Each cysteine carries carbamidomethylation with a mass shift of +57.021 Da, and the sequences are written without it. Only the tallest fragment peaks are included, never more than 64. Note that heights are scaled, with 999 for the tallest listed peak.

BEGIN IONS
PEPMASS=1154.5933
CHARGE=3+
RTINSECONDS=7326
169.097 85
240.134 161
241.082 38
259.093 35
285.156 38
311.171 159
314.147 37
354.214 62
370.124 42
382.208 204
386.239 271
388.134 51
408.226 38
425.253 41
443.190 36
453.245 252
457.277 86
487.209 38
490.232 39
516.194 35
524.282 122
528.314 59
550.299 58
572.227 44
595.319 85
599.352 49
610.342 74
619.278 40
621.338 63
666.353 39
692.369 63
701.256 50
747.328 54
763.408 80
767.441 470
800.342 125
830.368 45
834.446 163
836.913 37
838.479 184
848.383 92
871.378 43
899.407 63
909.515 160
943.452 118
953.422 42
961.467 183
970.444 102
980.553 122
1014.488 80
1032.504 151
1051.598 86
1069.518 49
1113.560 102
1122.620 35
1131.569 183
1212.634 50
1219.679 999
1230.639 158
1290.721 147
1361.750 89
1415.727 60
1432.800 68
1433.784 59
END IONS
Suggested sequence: M[Oxidation]ITGAEQTIAVVNAQEEEVAAAPAAAAAPAAAAPAAK 99%
Chemical formula: C148H245N41O52S
Monoisotopic mass: 3460.7508 Da
Precursor mass error: +2.1 ppm
Bond coverage: 23 of 36
From protein: Large ribosomal subunit protein bL25 (rplY, Q6MJR4)
Location: 170-206
Observed mass: 3460.758 Da
Peak annotations: 1219.68 [y15] | 767.44 [y9] | 386.24 [y4] | 453.25 [internal PAAAAA] | 382.21 [internal PAAAA] | 838.48 [y10] | 1131.57 [b11] | 961.47 [b9] | 240.13 [internal AAP] | 909.52 [y11] | 311.17 [internal AAAP] | 1230.64 [b12] | 1032.50 [b10] | 1290.72 [y16] | 980.55 [y12] | 943.45 [b9-H2O] | 1113.56 [b11-H2O] | 848.38 [b8] | 1361.75 [y17] | 457.28 [y5] | 1051.60 [y13] | 169.10 [internal AP] | 1014.49 [b10-H2O] | 610.34 [y15++] | 1432.80 [y18] | 1415.73 [b14] | 528.31 [y6] | 747.33 [b7] | 388.13 [internal EEE] | 1212.63 [b12-H2O] | 599.35 [y7] | 830.37 [b8-H2O] | 370.12 [internal EEE-H2O] | 619.28 [b6] | 490.23 [b5] | 241.08 [internal EE-H2O] | 285.16 [internal VNA] | 314.15 [internal NAQ] | 443.19 [internal NAQE] | 1122.62 [y14] | 259.09 [internal EE] | 516.19 [internal QEEE]

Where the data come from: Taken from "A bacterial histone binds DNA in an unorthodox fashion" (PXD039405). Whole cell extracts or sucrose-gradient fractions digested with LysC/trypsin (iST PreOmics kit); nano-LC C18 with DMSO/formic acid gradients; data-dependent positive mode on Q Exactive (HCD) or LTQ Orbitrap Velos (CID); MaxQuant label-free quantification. Sample conditions: organism: Bdellovibrio bacteriovorus; material: cells; extract: whole cell extract; method: Q Exactive, HCD, 120 min gradient. Digest: trypsin. Fragmentation = HCD.